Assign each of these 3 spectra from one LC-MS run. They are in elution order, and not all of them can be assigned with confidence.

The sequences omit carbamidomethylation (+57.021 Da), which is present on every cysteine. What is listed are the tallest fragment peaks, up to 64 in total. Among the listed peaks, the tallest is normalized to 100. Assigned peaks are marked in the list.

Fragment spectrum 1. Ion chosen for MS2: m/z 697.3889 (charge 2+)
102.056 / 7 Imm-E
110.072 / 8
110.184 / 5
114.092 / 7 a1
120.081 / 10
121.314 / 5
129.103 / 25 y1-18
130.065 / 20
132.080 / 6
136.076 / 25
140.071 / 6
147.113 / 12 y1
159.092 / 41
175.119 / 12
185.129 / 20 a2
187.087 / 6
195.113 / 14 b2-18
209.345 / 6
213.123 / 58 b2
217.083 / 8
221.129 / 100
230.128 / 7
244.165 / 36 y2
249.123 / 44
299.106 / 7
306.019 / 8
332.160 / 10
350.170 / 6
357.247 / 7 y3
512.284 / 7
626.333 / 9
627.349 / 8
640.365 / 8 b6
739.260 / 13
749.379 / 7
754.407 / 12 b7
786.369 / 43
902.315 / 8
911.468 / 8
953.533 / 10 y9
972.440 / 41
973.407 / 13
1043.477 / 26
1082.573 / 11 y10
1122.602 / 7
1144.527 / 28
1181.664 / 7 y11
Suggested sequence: (+42.01)-VAVEAKNPADLPK
P(correct): 85%
Not ruled out: other, probability 15%

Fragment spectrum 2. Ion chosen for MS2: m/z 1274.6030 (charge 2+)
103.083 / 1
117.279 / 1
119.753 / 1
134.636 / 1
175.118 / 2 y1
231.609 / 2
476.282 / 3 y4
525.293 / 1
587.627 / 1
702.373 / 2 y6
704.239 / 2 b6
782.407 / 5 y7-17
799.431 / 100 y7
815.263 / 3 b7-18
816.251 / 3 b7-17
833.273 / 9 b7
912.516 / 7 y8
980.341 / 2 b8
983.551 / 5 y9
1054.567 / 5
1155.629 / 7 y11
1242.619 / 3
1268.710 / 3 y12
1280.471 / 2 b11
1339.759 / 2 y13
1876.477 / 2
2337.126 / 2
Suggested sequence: (+42.01)-ANCSDNEFTQALTAAIPPESLTR
P(correct): 80%
Not ruled out: other, probability 20%

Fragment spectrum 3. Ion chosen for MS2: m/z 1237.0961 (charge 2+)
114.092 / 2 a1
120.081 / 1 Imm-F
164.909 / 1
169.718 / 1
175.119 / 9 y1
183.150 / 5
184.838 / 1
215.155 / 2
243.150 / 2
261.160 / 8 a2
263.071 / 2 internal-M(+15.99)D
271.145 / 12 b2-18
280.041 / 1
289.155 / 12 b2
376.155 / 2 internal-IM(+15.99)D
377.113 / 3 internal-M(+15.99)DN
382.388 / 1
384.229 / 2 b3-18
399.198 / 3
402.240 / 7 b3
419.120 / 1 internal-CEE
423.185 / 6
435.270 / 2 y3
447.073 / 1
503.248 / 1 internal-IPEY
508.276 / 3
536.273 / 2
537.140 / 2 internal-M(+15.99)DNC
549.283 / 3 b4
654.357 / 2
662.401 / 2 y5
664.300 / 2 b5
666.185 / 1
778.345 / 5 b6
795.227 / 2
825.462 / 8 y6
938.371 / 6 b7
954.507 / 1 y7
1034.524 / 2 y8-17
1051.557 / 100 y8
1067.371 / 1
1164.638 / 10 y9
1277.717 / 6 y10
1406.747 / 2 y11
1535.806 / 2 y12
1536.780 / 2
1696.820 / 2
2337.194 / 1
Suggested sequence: (+42.01)-VFIM(+15.99)DNCEELIPEYLNFIR
P(correct): 90%

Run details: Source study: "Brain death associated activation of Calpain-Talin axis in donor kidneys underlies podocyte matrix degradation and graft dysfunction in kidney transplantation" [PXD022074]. Organism(s): Homo sapiens. Conditions of this sample: run type: fraction series; material: kidney cortex biopsy, pooled; fraction: gel slice 08. Digest: trypsin. Note that the instrument was Q Exactive HF.